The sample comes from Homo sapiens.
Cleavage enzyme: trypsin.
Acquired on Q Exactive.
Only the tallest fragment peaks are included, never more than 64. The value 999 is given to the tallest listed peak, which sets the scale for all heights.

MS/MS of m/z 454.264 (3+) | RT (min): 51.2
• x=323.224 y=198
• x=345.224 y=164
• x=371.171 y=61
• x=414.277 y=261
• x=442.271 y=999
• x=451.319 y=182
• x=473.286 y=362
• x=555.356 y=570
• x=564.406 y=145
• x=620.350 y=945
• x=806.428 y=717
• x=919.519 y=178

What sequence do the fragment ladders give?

The 3+ precursor ion, m/z 454.264, has neutral mass 1359.770 Da.

The y series is read from the C-terminus and starts from water plus a proton (19.018):
y ion 345.224: +326.206 = a gap of unknown composition
y ion 473.286: +128.062 = Q
y ion 620.350: +147.064 = F
y ion 806.428: +186.078 = W
y ion 919.519: +113.091 = L/I
Delta mass, final y ion to intact peptide (MH+): 441.26 = H with the terminal +304.21

The b series goes from the N-terminus, and its starting value is a proton (1.007):
b1 442.271: +441.264 = H with the terminal +304.21
b2 555.356: +113.085 = L/I

That gives (tmtpro)-HLWFQ[326.206 Da]; these steps do not settle the rest. Any L could be I.

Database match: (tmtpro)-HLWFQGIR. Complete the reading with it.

326.206: GIR, 326.207 by calculation
Calculated mass 1359.774 Da; observed 1359.770 Da.

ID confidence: very strong
Peak assignments: 345.224: y(3) | 414.277: a(1) | 442.271: b(1) | 473.286: y(4) | 555.356: b(2) | 620.350: y(5) | 806.428: y(6) | 919.519: y(7)